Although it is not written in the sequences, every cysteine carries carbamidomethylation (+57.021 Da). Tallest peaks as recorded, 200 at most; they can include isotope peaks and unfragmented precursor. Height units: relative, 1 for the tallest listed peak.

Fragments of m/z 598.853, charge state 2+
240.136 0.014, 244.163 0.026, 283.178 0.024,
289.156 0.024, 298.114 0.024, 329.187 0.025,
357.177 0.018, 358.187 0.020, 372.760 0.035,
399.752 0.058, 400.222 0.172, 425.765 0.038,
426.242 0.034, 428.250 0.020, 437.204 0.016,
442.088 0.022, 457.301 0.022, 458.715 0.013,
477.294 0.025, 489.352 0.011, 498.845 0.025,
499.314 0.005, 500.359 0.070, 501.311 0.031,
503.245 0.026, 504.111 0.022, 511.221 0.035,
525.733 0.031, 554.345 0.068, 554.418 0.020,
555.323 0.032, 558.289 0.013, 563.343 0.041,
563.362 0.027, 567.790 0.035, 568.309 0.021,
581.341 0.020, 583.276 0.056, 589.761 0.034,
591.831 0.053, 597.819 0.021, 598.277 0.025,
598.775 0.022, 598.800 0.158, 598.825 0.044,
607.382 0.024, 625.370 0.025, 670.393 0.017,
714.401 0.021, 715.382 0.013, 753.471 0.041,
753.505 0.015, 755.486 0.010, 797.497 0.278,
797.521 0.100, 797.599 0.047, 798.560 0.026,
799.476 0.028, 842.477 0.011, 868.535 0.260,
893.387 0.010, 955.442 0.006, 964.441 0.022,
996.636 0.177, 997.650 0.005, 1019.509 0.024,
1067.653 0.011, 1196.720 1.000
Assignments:
b5-H2O 2+: 240.14
y2: 244.16
b3: 329.19
b4: 400.22
y8-H2O 2+: 425.77
int. EKAP: 426.24
y4: 500.36
y10-H2O 2+: 554.35
y10 2+: 563.34
b6: 568.31
y7: 797.50
y8: 868.54
y9: 996.64
parent: 1196.72
Interpretation: AEKAPAEKKPK
Estimated probability: 99%
Modifications: none; Measured neutral mass: 1195.691 Da

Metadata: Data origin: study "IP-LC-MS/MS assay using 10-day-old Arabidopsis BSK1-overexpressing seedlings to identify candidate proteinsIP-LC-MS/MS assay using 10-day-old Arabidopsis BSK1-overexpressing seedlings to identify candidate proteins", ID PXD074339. Origin (species): Arabidopsis thaliana. The sample: material: seedlings; time: 10 days; extract: anti-GFP immunoprecipitation. Protease: trypsin. The mass spectrometer used was timsTOF Pro, with CID as the fragmentation method.